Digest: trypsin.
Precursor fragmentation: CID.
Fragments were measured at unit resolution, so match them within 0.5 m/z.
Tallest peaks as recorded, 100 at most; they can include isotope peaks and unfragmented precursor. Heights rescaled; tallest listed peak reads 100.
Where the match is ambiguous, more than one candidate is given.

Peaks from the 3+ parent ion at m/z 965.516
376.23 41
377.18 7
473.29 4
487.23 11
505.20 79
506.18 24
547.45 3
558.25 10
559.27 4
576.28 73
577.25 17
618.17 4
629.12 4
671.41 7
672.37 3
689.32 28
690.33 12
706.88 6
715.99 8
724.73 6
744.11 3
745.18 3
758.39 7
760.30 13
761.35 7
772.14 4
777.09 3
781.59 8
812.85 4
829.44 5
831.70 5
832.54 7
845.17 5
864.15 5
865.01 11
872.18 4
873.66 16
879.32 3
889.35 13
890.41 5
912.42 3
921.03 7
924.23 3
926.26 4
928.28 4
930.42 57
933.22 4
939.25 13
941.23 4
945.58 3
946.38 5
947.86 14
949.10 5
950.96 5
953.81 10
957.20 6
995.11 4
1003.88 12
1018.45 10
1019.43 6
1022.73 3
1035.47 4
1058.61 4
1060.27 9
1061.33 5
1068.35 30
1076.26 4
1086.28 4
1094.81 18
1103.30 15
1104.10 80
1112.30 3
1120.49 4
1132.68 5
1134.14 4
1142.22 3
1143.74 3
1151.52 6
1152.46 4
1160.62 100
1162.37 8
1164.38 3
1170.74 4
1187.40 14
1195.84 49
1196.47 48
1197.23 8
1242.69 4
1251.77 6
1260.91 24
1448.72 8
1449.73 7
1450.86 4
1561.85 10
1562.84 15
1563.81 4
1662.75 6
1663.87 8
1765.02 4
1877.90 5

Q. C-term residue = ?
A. Lysine, written K.

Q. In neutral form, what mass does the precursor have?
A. Taking the proton mass 1.00728 off the m/z and then multiplying by 3 gives 2893.526 Da.

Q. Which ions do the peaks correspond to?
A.
mz,ion
376.23,y1
505.20,y2
576.28,y3
689.32,y4
760.30,y5
889.35,y6
1018.45,y7
558.25,b3
946.38,b7
1448.72,b12
724.73,b12++
1662.75,b14
939.25,b16++
1003.88,b17++
1068.35,b18++
1103.30,b19++
1195.84,b21++
487.23,y2-H2O
671.41,y4-H2O
715.99,b12-H2O++
930.42,b16-H2O++
377.18,y1 isotope
506.18,y2 isotope
577.25,y3 isotope
690.33,y4 isotope
761.35,y5 isotope
890.41,y6 isotope
1019.43,y7 isotope
1449.73,b12 isotope

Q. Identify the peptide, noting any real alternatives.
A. (+229.16)-SLQADTTNTDTALTTLEEALAEK(+229.16) (firm)

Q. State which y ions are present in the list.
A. y1, y2, y3, y4, y5, y6 and y7.

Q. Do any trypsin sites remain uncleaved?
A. No missed cleavages.

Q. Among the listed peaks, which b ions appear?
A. b3, b7, b12, b14, b16, b17, b18, b19 and b21.

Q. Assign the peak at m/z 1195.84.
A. m/z: 1195.84 | Ion: b21++ | Description: the first 21 residues (SLQADTTNTDTALTTLEEALA), charge 2+